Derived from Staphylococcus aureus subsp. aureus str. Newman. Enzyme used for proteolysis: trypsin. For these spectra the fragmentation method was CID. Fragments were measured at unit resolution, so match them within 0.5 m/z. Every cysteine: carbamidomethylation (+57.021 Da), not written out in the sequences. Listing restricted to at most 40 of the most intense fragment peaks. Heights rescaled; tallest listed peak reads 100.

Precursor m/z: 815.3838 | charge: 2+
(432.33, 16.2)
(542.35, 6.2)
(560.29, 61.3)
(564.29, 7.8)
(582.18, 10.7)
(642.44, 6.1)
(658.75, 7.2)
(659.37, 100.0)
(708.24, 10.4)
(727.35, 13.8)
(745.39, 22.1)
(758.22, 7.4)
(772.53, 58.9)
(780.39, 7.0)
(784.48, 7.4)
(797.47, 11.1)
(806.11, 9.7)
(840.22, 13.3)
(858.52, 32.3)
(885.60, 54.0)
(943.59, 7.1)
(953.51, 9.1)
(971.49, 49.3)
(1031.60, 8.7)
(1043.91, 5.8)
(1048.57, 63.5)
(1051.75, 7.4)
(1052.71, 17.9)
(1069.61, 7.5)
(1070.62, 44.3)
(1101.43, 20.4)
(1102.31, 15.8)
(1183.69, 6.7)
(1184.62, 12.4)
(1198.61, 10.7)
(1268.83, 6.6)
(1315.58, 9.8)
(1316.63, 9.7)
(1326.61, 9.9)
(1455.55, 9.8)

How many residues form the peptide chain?
Its length is 13 residues.

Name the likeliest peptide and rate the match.
DMDGYYLIVQQER [secure]

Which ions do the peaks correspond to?
y3 432.33 | y4-H2O 542.35 | y4 560.29 | b5-H2O 564.29 | b5 582.18 | y5-NH3 642.44 | y5 659.37 | b6-H2O 727.35 | b6 745.39 | y12(2+) 758.22 | y6 772.53 | b7-H2O 840.22 | b7 858.52 | y7 885.60 | a8 943.59 | b8-H2O 953.51 | b8 971.49 | y8-NH3 1031.60 | y8 1048.57 | b9-H2O 1052.71 | b9 1070.62 | b10 1198.61 | y10 1268.83 | b11 1326.61 | b12 1455.55

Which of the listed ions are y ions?
y3, y4, y5, y6, y7, y8, y10 and y12.

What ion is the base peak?
The peak at m/z 659.37 is assigned to y5, which represents the last 5 residues (VQQER), charge 1+.